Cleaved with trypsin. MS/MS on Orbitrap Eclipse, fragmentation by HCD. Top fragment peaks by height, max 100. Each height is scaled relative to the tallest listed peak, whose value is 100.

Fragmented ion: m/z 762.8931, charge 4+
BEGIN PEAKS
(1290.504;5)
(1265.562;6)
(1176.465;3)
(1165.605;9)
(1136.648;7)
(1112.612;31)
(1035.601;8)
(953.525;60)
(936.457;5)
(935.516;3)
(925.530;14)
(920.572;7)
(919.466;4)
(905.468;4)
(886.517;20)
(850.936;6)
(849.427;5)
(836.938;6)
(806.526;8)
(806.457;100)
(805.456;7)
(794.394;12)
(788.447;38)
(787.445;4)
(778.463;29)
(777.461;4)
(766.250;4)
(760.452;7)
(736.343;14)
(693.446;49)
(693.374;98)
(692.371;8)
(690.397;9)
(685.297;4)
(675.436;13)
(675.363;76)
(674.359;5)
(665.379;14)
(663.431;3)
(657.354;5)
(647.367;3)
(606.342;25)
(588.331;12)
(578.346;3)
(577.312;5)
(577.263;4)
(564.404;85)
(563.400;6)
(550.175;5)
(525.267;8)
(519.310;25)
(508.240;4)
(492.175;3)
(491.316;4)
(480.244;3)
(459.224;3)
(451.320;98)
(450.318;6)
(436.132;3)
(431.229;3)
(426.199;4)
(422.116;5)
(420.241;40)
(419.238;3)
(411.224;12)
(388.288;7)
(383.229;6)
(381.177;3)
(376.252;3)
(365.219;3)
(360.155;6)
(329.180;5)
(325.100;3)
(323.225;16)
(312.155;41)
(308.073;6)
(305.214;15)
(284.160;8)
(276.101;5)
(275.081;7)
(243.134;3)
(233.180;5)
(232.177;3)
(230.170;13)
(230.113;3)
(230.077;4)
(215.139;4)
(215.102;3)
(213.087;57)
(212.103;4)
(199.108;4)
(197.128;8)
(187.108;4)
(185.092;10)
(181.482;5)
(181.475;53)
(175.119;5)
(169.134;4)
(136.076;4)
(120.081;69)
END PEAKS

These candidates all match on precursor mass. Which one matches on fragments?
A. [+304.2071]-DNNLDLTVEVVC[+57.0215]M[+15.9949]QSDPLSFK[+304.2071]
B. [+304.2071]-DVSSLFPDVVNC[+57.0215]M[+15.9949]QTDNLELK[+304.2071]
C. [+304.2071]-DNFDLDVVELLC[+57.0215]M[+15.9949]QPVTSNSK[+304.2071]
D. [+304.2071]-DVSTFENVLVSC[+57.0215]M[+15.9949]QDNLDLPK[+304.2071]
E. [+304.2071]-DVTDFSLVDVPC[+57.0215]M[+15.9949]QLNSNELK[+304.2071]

Choice B, [+304.2071]-DVSSLFPDVVNC[+57.0215]M[+15.9949]QTDNLELK[+304.2071]. Matched b and y ions stand at 2 for A, 14 for B, 2 for C, 4 for D and 5 for E.

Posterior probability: 0.99
Ions assigned:
  120.081 imm F
  185.092 int. PD-CO
  187.108 int. VS
  212.103 int. QT-H2O
  213.087 int. PD
  215.102 int. DV
  215.139 int. LE-CO
  230.077 int. DN
  230.113 int. QT
  243.134 int. LE
  275.081 int. NC[+57.0215]
  276.101 int. M[+15.9949]Q
  305.214 cleaved tag
  308.073 int. C[+57.0215]M[+15.9949]
  312.155 int. PDV
  360.155 int. FPD
  411.224 int. PDVV
  420.241 b1+
  422.116 int. NC[+57.0215]M[+15.9949]
  436.132 int. C[+57.0215]M[+15.9949]Q
  451.320 y1+
  459.224 int. FPDV
  491.316 a2+
  492.175 int. M[+15.9949]QTD
  519.310 b2+
  525.267 int. PDVVN
  550.175 int. NC[+57.0215]M[+15.9949]Q
  564.404 y2+
  578.346 a3+
  588.331 b3-H2O+
  606.342 b3+
  665.379 a4+
  675.363 b4-H2O+
  675.436 y3-H2O+
  685.297 int. PDVVNC[+57.0215]
  693.374 b4+
  693.446 y3+
  778.463 a5+
  788.447 b5-H2O+
  806.457 b5+
  806.526 y4+
  920.572 y5+
  925.530 a6+
  935.516 b6-H2O+
  953.525 b6+
  1035.601 y6+
  1136.648 y7+
  1165.605 b8+